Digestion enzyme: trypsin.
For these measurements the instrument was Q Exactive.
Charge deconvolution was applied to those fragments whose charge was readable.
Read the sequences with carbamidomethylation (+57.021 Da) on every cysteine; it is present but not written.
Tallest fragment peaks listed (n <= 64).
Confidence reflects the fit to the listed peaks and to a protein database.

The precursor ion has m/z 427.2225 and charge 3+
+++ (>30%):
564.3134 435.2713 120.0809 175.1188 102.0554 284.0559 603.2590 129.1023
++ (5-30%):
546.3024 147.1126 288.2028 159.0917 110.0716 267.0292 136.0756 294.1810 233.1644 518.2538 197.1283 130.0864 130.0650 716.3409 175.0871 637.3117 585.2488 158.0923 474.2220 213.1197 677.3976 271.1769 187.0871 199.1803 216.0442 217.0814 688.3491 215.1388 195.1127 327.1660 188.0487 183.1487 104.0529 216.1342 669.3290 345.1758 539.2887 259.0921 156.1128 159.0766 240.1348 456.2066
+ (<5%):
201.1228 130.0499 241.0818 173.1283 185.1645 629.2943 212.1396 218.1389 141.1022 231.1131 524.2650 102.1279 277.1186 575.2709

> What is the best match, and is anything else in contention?
KSEEEIEFLR
Match confidence: almost certain
Not ruled out: nothing close

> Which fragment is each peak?
102.0554 is imm E, 120.0809 is imm F, 158.0923 is y1-NH3, 175.1188 is y1, 216.1342 is b2, 217.0814 is int SE, 218.1389 is y3^2+, 241.0818 is int EE-H2O, 259.0921 is int EE, 271.1769 is y2-NH3, 277.1186 is int EF, 288.2028 is y2, 327.1660 is b3-H2O, 345.1758 is b3, 435.2713 is y3, 456.2066 is b4-H2O, 474.2220 is b4, 546.3024 is y4-H2O, 564.3134 is y4, 575.2709 is a5, 585.2488 is b5-H2O, 603.2590 is b5, 677.3976 is y5, 688.3491 is a6, 716.3409 is b6